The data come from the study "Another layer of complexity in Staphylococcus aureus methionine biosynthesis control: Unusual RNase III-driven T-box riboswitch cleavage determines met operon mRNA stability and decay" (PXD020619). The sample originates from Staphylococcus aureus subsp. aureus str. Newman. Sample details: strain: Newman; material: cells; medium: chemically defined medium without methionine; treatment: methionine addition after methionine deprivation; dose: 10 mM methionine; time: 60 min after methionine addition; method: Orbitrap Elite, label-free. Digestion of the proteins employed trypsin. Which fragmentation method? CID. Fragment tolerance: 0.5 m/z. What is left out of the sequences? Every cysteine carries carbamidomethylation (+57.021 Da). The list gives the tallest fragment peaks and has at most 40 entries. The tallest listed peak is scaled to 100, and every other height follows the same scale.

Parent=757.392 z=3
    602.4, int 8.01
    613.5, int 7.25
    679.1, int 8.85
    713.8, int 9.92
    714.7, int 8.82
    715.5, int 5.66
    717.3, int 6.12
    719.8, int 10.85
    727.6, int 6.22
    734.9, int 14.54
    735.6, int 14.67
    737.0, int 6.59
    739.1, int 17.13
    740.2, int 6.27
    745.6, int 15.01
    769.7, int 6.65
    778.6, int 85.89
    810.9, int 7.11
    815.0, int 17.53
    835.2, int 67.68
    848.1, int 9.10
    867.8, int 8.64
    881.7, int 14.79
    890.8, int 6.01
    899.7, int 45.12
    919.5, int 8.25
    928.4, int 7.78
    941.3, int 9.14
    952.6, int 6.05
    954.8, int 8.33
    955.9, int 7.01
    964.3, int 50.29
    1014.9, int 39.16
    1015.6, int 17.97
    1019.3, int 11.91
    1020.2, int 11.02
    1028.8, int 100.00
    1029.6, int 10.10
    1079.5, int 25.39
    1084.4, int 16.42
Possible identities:
1) LTEEEISNETVAHLTEIITK (confidence 0.90)
Chemical formula: C98H164N24O37
Calculated mass: 2269.1689 Da
Matched intensity: 57%
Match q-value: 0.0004
Species: Staphylococcus aureus
Neutral mass: 2269.154 Da
Order not shown by the fragments: N8-E9, T10-H13, L14-K20
Ion assignments:
mz,ion
613.5,y11^2
734.9,y13^2
778.6,y14^2
835.2,y15^2
899.7,y16^2
964.3,y17^2
1028.8,y18^2
1079.5,y19^2
719.8,y19^3
602.4,b5
715.5,b6
727.6,b13^2